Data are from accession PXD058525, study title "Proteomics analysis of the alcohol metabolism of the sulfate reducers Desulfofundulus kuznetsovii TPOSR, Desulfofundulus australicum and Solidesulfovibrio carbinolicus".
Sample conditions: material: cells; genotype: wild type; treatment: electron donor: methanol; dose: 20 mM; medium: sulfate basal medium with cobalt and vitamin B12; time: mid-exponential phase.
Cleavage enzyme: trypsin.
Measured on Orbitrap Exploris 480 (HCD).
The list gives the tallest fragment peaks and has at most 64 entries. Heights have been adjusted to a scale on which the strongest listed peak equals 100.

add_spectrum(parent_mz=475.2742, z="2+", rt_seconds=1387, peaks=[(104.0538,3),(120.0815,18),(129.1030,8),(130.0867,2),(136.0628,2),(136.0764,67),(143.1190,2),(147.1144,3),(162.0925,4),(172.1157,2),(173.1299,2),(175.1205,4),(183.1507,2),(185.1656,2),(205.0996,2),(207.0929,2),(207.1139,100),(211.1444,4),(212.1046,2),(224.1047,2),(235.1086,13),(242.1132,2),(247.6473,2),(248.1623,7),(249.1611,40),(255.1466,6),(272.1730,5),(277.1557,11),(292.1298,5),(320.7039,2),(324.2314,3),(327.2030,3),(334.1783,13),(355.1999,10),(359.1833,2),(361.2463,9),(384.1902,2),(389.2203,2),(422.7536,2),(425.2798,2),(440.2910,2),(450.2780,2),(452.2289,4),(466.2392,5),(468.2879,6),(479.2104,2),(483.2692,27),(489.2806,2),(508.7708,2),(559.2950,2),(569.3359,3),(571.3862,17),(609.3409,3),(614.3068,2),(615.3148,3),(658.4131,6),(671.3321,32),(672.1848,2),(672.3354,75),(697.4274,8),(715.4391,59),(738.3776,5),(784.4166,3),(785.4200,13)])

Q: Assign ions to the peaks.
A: Imm-F 120.08; y1-H2O 129.10; y1-NH3 130.09; y1 147.11; a2 207.11; internal GSP-H2O 224.10; b2 235.11; internal GSP 242.11; y2 248.16; b3 292.13; y6-H2O++ 320.70; internal PII 324.23; internal GSPI 355.20; y3 361.25; y8-H2O++ 422.75; internal PIIT 425.28; y5 571.39; y6 658.41; y7-H2O 697.43; y7 715.44; b8-H2O 785.42

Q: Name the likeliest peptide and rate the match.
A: SFGSPIITK
Estimated confidence: high
Likely also present: YLGMPNPR, 2+, precursor 474.25. Ions: y1 175.12; y2 272.17; b2 277.16; b3 334.18; y4 483.27; y5 614.31; y6 671.33; y7 784.42